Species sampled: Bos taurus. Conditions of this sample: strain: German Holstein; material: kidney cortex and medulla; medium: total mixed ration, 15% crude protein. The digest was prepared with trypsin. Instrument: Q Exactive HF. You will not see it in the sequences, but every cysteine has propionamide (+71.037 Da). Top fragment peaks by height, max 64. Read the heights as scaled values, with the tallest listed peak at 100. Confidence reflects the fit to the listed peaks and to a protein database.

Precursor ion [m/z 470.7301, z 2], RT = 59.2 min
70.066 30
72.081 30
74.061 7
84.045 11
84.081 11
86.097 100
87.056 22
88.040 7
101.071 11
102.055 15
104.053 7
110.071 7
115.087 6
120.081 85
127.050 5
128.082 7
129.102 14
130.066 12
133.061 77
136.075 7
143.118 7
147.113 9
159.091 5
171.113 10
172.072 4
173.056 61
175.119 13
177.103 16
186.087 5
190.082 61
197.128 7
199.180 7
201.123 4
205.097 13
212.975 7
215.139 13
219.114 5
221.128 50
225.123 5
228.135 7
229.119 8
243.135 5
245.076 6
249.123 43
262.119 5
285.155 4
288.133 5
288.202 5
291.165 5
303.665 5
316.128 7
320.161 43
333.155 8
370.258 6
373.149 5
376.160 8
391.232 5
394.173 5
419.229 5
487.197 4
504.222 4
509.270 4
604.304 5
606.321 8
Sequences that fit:
  TFAVQGFGN	0.99
Modified residues: none
Calculated monoisotopic mass: 939.4450 Da
Precursor mass error: +0.7 ppm
Intensity explained: 62%
Bond coverage: 7 of 8
Taxon: Bos taurus
Stretches of unproven order: T1-F2
Marked peaks: immonium V at 72.08; a1 at 74.06; immonium Q-NH3 at 84.05; immonium N at 87.06; immonium Q at 101.07; immonium F at 120.08; y1 at 133.06; internal AV-CO at 143.12; internal AV at 171.11; y2-H2O at 172.07; y2-NH3 at 173.06; internal GF-CO at 177.10; internal QG at 186.09; y2 at 190.08; internal GF at 205.10; internal FA at 219.11; a2 at 221.13; internal VQ at 228.14; b2 at 249.12; internal GFG at 262.12; internal VQG at 285.16; b3 at 320.16; internal QGF at 333.16; y4-H2O at 376.16; a4 at 391.23; y4 at 394.17; b4 at 419.23; b6 at 604.30